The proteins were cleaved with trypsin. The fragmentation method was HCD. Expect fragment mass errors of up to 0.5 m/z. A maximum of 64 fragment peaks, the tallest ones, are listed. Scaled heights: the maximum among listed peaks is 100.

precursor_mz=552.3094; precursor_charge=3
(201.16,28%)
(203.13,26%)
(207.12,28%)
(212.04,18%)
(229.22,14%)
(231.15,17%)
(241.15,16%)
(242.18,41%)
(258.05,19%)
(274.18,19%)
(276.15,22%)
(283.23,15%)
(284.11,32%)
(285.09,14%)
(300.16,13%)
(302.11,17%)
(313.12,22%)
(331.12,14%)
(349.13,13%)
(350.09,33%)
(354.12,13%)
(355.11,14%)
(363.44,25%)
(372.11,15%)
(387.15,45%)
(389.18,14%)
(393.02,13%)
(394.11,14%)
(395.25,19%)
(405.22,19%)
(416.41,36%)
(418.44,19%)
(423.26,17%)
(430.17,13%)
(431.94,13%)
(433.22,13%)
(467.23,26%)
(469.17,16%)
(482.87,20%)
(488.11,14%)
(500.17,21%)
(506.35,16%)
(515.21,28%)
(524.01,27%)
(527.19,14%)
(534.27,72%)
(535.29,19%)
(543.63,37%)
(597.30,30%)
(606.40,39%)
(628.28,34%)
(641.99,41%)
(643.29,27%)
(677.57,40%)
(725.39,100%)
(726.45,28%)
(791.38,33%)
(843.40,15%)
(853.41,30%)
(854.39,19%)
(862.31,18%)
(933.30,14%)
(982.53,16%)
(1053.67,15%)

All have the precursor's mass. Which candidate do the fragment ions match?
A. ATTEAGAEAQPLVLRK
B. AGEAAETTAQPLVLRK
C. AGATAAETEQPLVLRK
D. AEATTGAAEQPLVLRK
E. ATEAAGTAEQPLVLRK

(E)

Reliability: secure, 99%
What each peak is:
- 725.39: y6
- 641.99: y12^2
- 677.57: y13^2
- 606.40: y11^2
- 628.28: y5
- 853.41: y7
- 515.21: y4
- 726.45: y6 iso1
- 854.39: y7 iso1
- 258.05: y4^2
- 982.53: y8
- 527.19: y9^2